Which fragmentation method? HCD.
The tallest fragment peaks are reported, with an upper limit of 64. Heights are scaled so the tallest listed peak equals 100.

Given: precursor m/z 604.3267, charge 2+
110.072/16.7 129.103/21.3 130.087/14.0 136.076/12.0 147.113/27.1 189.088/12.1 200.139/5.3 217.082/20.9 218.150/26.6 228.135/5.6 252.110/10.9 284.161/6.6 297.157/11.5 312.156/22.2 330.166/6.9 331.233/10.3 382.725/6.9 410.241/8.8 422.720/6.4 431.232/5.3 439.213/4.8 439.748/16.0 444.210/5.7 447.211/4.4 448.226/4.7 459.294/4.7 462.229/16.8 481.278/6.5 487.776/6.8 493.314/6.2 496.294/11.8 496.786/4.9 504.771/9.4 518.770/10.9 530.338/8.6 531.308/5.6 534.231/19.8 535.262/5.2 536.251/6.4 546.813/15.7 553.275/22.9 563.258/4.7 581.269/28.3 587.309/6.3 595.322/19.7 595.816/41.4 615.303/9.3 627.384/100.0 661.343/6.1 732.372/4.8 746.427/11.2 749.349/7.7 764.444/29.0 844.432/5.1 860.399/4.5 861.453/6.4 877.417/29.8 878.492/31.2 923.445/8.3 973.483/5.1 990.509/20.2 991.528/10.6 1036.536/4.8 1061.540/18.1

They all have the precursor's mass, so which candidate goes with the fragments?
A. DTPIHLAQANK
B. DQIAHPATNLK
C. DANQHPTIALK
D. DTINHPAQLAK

D = DTINHPAQLAK. The number of matched b and y ions is 5 for A, 3 for B, 6 for C and 19 for D.

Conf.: 99%
Fragment assignments:
627.384: y6
595.816: precursor-NH3²⁺
878.492: y8
877.417: b8
764.444: y7
581.269: b5
147.113: y1
218.150: y2
553.275: a5
312.156: b3-H2O
129.103: y1-H2O
217.082: b2
990.509: b9
595.322: precursor-H2O²⁺
1061.540: b10
110.072: immonium H
439.748: y8²⁺
546.813: y10²⁺
130.087: y1-NH3
189.088: a2
496.294: y9²⁺
297.157: internal PAQ
252.110: internal NH
331.233: y3
410.241: internal PAQL
382.725: y7²⁺
330.166: b3
487.776: y9-NH3²⁺
481.278: internal PAQLA
861.453: y8-NH3
444.210: b4
228.135: internal IN
431.232: y8-NH3²⁺
200.139: y2-H2O
973.483: b9-NH3
439.213: b8²⁺
459.294: y4
563.258: b5-H2O
860.399: b8-NH3